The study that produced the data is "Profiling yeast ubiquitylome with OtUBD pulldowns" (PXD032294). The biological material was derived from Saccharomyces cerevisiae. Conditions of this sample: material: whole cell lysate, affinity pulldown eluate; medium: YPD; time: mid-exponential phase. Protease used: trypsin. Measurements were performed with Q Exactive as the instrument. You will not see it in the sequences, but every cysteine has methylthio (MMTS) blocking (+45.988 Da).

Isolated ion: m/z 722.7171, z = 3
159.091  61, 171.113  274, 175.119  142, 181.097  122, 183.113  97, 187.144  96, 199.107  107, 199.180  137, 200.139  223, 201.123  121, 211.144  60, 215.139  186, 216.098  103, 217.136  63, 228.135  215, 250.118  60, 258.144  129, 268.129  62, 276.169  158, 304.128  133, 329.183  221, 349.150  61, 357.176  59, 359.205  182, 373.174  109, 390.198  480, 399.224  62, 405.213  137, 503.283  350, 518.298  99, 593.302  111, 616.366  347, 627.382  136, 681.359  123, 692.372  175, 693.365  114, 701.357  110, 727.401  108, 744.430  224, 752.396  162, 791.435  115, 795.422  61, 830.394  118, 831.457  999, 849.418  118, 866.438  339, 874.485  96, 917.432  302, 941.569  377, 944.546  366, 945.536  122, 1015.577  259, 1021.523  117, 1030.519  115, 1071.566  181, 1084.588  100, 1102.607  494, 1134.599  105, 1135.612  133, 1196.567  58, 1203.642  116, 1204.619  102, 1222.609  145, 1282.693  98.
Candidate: FKELYANPTSALSQLLNEK
Probability correct: 99%
Mods: none; Chemical formula: C98H156N24O31; Monoisotopic mass: 2165.1368 Da; Mass error: -3.4 ppm; Intensity explained: 63%; Bond coverage: 14 of 18; From protein: ATP-dependent permease MDL2, mitochondrial (MDL2, P33311); Protein positions: 670-688; Organism: Saccharomyces cerevisiae; Neutral mass: 2165.129 Da; Order taken from the database: F1-K2, P8-T9, N17-K19
Marked peaks: y3 390.20, y4 503.28, y5 616.37, y6 744.43, y7 831.46, y8 944.55, y9 1015.58, y10 1102.61, b2 276.17, b3 405.21, b4 518.30, b5 681.36, b6 752.40, b7 866.44, b11 1222.61, y2-H2O 258.14, y3-NH3 373.17, y6-NH3 727.40, y10-H2O 1084.59, y12-H2O 1282.69, b7-NH3 849.42, int. PT-CO 171.11, int. PT-H2O 181.10, int. LS-H2O 183.11, int. PT 199.11, int. LN-CO 200.14, int. LS 201.12, int. SQ 216.10, int. LN 228.14, int. LSQ 329.18, int. YAN 349.15, int. LNE 357.18